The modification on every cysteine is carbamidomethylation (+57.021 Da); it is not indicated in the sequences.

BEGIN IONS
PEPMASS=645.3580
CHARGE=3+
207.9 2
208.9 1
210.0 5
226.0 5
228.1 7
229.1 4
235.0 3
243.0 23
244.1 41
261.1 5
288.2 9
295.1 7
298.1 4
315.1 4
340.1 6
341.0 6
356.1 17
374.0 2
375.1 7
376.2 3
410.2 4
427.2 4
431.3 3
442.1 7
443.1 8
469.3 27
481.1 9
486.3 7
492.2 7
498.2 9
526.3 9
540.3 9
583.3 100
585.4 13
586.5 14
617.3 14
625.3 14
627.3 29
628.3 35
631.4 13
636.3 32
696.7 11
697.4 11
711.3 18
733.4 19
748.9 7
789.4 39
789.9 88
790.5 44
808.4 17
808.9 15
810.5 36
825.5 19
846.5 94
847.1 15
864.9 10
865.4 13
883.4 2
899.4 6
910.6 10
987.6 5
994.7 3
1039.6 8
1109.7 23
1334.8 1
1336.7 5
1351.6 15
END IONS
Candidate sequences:
* (carb)-AQILDLLVEANQPELPK, probability 90%
Mods: carbamylation on the N-terminus | Precursor error: +0.1 ppm | Measured neutral mass: 1933.052 Da
Fragment assignments:
243.0,b2
244.1,y2
356.1,b3
469.3,b4
486.3,y4
583.3,y5
697.4,b6
711.3,y6
733.4,y13(2+)
789.4,b14(2+)
789.9,y14(2+)
808.4,y7-NH3
810.5,b7
825.5,y7
846.5,y15(2+)
910.6,y16(2+)
1109.7,b10
1334.8,b12-NH3
1351.6,b12

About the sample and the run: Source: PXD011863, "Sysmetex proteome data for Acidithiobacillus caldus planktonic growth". The sample material stems from Acidithiobacillus caldus. Cells pelleted, proteins acetone-precipitated, urea/thiourea dissolved, reduced, alkylated, digested with LysC and trypsin, STAGE-tip cleanup; nanoUPLC HSS T3 C18, 180 min gradient, LTQ Orbitrap Elite positive mode, CID ion-trap MS/MS. Sample conditions: material: planktonic cells. The protease here was trypsin. The mass spectrometer used for acquisition was LTQ Orbitrap Elite. Fragment masses are of low resolution, good to about 0.5 m/z.